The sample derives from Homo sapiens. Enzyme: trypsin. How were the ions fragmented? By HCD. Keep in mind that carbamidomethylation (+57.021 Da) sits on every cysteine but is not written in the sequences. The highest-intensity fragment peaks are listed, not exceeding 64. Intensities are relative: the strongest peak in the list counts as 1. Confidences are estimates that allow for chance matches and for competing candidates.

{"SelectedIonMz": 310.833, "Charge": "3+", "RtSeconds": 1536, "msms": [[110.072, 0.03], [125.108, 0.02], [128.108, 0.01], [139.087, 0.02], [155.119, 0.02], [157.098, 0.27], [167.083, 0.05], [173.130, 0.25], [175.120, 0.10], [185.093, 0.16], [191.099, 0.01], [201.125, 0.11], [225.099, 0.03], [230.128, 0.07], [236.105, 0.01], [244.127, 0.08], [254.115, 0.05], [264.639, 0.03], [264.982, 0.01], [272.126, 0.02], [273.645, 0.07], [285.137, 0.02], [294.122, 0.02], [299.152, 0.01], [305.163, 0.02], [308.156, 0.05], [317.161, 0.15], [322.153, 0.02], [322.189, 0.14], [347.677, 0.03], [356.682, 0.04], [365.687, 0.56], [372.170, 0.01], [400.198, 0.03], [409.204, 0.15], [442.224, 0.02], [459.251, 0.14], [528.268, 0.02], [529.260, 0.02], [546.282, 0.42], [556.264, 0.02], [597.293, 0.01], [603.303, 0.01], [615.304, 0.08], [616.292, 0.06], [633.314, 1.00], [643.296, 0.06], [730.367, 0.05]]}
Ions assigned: 175.120 [y1] | 322.189 [y2] | 459.251 [y3] | 230.128 [y3^2+] | 546.282 [y4] | 273.645 [y4^2+] | 633.314 [y5] | 317.161 [y5^2+] | 730.367 [y6] | 365.687 [y6^2+] | 244.127 [y6^3+] | 409.204 [y7^2+] | 201.125 [b2] | 305.163 [y2-NH3] | 442.224 [y3-NH3] | 528.268 [y4-H2O] | 529.260 [y4-NH3] | 264.639 [y4-H2O^2+] | 615.304 [y5-H2O] | 616.292 [y5-NH3] | 308.156 [y5-H2O^2+] | 356.682 [y6-H2O^2+] | 400.198 [y7-H2O^2+] | 173.130 [a2] | 157.098 [SP-CO internal] | 167.083 [SP-H2O internal] | 185.093 [SP internal] | 225.099 [SH internal] | 254.115 [SPS-H2O internal] | 272.126 [SPS internal] | 285.137 [HF internal] | 372.170 [SHF internal] | 110.072 [imm(H)]
Proposed sequence: ISPSSHFR (99%)
Formula: C41H63N13O12; Calculated mass: 929.4719 Da; Bonds covered: 7 of 7; Measured neutral mass: 929.477 Da